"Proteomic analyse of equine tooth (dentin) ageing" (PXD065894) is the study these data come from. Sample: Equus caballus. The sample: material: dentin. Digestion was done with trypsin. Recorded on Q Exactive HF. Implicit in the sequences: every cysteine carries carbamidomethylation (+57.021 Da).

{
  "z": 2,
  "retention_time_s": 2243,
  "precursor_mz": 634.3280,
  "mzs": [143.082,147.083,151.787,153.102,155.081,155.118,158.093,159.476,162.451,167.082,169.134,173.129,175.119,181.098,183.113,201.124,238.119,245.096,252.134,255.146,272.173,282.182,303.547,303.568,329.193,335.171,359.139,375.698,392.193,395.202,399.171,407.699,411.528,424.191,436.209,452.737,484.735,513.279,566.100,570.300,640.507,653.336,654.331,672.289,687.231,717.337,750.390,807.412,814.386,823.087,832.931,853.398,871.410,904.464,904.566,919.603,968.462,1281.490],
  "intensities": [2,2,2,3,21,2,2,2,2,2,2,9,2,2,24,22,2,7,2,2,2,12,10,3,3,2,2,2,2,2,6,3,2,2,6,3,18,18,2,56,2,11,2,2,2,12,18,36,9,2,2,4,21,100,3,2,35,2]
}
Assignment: ISVPGPM[+15.9949]GPSGPR, 0.98
Modified residues: oxidation on M7
Formula: C54H90N16O17S
Monoisotopic mass: 1266.6391 Da
Bonds covered: 10 of 12
Organism: Equus caballus
Measured neutral mass: 1266.641 Da
Marked peaks:
ion	m/z
int PG	155.081
y1-NH3	158.093
a2	173.129
y1	175.119
b2-H2O	183.113
b2	201.124
int PM[+15.9949]	245.096
int PGP	252.134
y2-NH3	255.146
y2	272.173
b3-H2O	282.182
y3	329.193
int GPM[+15.9949]G	359.139
y8-CH4SO^2	375.698
int PGPM[+15.9949]	399.171
y8^2	407.699
y9^2	436.209
y10-CH4SO^2	452.737
y10^2	484.735
y5	513.279
y6	570.300
y7-CH4SO	653.336
y7	717.337
y8-CH4SO	750.390
y9-CH4SO	807.412
y8	814.386
y9-H2O	853.398
y9	871.410
y10-CH4SO	904.464
y10	968.462